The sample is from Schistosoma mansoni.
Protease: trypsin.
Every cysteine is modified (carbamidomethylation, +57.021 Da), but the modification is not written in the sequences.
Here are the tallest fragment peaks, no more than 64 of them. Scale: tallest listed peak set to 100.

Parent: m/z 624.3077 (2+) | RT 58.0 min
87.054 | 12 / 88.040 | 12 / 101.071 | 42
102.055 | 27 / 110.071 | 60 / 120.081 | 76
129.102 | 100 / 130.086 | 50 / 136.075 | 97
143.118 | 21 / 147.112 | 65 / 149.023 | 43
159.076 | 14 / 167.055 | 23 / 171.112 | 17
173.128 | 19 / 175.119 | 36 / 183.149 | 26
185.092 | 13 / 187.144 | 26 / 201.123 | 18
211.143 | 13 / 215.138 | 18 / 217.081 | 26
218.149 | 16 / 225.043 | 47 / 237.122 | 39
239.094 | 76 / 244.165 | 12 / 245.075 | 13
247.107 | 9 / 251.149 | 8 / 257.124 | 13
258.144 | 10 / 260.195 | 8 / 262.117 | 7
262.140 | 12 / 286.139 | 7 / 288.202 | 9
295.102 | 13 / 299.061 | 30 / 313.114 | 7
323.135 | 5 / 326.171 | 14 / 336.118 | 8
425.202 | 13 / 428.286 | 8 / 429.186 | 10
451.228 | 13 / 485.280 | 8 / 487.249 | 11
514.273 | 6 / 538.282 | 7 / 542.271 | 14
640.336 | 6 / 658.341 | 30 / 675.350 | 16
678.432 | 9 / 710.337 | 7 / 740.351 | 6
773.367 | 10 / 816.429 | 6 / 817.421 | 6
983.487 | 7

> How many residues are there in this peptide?
It contains 11 residues.

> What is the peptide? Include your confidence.
1) TYPLDPSETPK (prob. 90%)

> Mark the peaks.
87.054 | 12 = none / 88.040 | 12 = imm D / 101.071 | 42 = none
102.055 | 27 = imm E / 110.071 | 60 = none / 120.081 | 76 = none
129.102 | 100 = y1-H2O / 130.086 | 50 = y1-NH3 / 136.075 | 97 = imm Y
143.118 | 21 = none / 147.112 | 65 = y1 / 149.023 | 43 = none
159.076 | 14 = none / 167.055 | 23 = none / 171.112 | 17 = none
173.128 | 19 = none / 175.119 | 36 = none / 183.149 | 26 = none
185.092 | 13 = none / 187.144 | 26 = none / 201.123 | 18 = none
211.143 | 13 = none / 215.138 | 18 = none / 217.081 | 26 = none
218.149 | 16 = none / 225.043 | 47 = none / 237.122 | 39 = a2
239.094 | 76 = none / 244.165 | 12 = y2 / 245.075 | 13 = none
247.107 | 9 = b2-H2O / 251.149 | 8 = none / 257.124 | 13 = none
258.144 | 10 = none / 260.195 | 8 = none / 262.117 | 7 = none
262.140 | 12 = none / 286.139 | 7 = none / 288.202 | 9 = none
295.102 | 13 = none / 299.061 | 30 = none / 313.114 | 7 = none
323.135 | 5 = none / 326.171 | 14 = int PLD / 336.118 | 8 = none
425.202 | 13 = none / 428.286 | 8 = none / 429.186 | 10 = none
451.228 | 13 = none / 485.280 | 8 = none / 487.249 | 11 = none
514.273 | 6 = none / 538.282 | 7 = none / 542.271 | 14 = none
640.336 | 6 = y6-H2O / 658.341 | 30 = y6 / 675.350 | 16 = none
678.432 | 9 = none / 710.337 | 7 = none / 740.351 | 6 = none
773.367 | 10 = y7 / 816.429 | 6 = none / 817.421 | 6 = none
983.487 | 7 = y9

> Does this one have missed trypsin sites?
Zero missed sites.

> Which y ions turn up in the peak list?
y1, y2, y6, y7 and y9.